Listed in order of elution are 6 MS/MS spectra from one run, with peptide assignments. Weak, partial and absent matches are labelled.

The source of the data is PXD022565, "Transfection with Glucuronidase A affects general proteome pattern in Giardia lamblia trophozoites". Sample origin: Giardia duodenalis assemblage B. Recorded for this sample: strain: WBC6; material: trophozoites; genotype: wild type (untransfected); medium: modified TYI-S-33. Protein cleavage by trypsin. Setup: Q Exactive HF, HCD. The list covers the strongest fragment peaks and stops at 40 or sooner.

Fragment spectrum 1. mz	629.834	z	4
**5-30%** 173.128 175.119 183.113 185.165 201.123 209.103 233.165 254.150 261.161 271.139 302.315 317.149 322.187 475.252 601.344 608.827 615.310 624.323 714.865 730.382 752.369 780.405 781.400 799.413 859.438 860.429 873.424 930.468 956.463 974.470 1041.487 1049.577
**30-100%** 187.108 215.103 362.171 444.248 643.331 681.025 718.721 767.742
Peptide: DVFIIGATNRPDTIDSALMRPGR isolated at M+1
Estimated probability: 0.90
Runners-up: -
Mods: none; Calculated monoisotopic mass: 2514.3013 Da
Labelled peaks:
- y1, 175.119
- a2, 187.108
- b2, 215.103
- int FI-28, 233.165
- int FI, 261.161
- b3, 362.171
- y8^2+, 444.248
- b4, 475.252
- y11^2+, 608.827
- y17^3+, 624.323
- y18^3+, 643.331
- y19^3+, 681.025
- y13^2+, 714.865
- y20^3+, 718.721
- y21^3+, 767.742

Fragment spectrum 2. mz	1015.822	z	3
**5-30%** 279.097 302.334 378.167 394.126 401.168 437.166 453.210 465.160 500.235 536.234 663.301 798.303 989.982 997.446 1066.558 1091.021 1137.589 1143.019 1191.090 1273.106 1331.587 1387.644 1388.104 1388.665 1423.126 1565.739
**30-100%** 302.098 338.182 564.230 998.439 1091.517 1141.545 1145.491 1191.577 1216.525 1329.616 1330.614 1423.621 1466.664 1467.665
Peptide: VVADDYVTSDSGVGIVHIAPFFGEDDYR isolated at M+2
Estimated probability: 0.98
Runners-up: -
Mods: none; Calculated monoisotopic mass: 3042.4247 Da
Labelled peaks:
- int DY, 279.097
- int ADD, 302.098
- y2, 338.182
- int DYV, 378.167
- int DDY, 394.126
- int VADD, 401.168
- y3, 453.210
- int ADDY, 465.160
- b5, 500.235
- b6, 663.301
- y18^2+, 989.982
- y20^2+, 1091.021
- y20^2+ M+1, 1091.517
- y21^2+, 1141.545
- y9, 1145.491
- y22^2+, 1191.090
- y10, 1216.525
- y11, 1329.616
- y11 M+1, 1330.614
- y25^2+, 1387.644
- y26^2+, 1423.126
- y26^2+ M+1, 1423.621
- y12, 1466.664
- y12 M+1, 1467.665
- y13, 1565.739

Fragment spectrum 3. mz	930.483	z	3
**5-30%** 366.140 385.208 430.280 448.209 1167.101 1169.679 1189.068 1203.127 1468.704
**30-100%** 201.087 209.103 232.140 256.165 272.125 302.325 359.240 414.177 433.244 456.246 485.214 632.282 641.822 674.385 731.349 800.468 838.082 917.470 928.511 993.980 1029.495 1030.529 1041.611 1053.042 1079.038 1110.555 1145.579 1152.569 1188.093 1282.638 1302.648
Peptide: ALAEAIDGIADHGDAAQQLQQELAALR isolated at M+1
Estimated probability: 0.75
Runners-up: ALAEAIDGLADHGDAAQQLQQELAALR isolated at M+1 - 0.15
The I/L forms fit the peaks equally well.
Labelled peaks for the first candidate:
- b3, 256.165
- int AEA, 272.125
- y3, 359.240
- b4, 385.208
- y4, 430.280
- b5, 456.246
- y7, 800.468
- y8, 928.511
- y9, 1041.611
- y20^2+, 1053.042
- y21^2+, 1110.555
- y22^2+, 1167.101
- y10, 1169.679
- y25^2+, 1302.648

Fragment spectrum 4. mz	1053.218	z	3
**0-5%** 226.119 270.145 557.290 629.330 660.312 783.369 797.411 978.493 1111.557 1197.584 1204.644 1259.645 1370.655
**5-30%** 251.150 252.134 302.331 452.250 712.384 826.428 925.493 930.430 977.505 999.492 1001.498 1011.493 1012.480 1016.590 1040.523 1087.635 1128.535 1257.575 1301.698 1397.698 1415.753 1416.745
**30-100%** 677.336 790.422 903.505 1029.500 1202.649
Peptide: LHTETSNFVPATVTLENVDAIIIPGGFGSR isolated at M+2
Estimated probability: 0.85
Runners-up: -
Mods: none; Calculated monoisotopic mass: 3154.6299 Da
Labelled peaks:
- b2, 251.150
- int PAT-18, 252.134
- int PAT, 270.145
- y9^2+, 452.250
- y7-17, 660.312
- y7, 677.336
- b7, 783.369
- y8, 790.422
- b15-18^2+, 797.411
- y9, 903.505
- b8, 930.430
- b18^2+, 977.505
- a9, 1001.498
- b9-18, 1011.493
- b9-17, 1012.480
- y10, 1016.590
- b9, 1029.500
- y11, 1087.635
- b11, 1197.584
- y12, 1202.649
- y13, 1301.698
- b13, 1397.698
- y14, 1415.753
- y14 M+1, 1416.745

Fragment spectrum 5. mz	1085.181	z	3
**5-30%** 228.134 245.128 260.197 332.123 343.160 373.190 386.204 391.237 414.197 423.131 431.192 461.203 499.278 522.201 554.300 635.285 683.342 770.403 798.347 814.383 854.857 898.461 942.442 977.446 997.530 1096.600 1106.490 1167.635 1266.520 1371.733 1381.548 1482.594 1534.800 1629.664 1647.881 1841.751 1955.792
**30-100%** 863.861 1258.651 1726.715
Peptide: ASLNIDGVQVVAINDP[+15.9949]FTDC[+57.0215]EYMEYMLK isolated at M+2
Estimated probability: 0.90
Runners-up: -
Mods: oxidation on P16 and carbamidomethylation on C20; Calculated monoisotopic mass: 3250.4872 Da
Labelled peaks:
- y2, 260.197
- int NID, 343.160
- b4, 386.204
- y3, 391.237
- int AIND, 414.197
- y4, 554.300
- y5, 683.342
- b8, 770.403
- y6, 814.383
- b9, 898.461
- y7, 977.446
- b10, 997.530
- b11, 1096.600
- y8, 1106.490
- b12, 1167.635
- y9, 1266.520
- y10, 1381.548
- y11, 1482.594
- y12, 1629.664

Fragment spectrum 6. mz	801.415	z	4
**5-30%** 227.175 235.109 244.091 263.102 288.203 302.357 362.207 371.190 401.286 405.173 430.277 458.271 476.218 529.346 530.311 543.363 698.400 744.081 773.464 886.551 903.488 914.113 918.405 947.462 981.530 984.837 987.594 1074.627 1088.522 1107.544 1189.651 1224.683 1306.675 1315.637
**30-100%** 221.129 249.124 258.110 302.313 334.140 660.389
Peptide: AFDAAITDLDKLTEESYKDSTLIMQLLR isolated at M+2
Estimated probability: 0.90
Runners-up: -
Mods: none; Calculated monoisotopic mass: 3199.6322 Da
Labelled peaks:
- int DAA, 258.110
- y2, 288.203
- b3, 334.140
- int DAAI, 371.190
- y3, 401.286
- b4, 405.173
- b5, 476.218
- y4, 529.346
- y5, 660.389
- y6, 773.464
- y7, 886.551
- y8, 987.594
- y9, 1074.627
- b20^2+, 1107.544
- y10, 1189.651
- y22^2+, 1306.675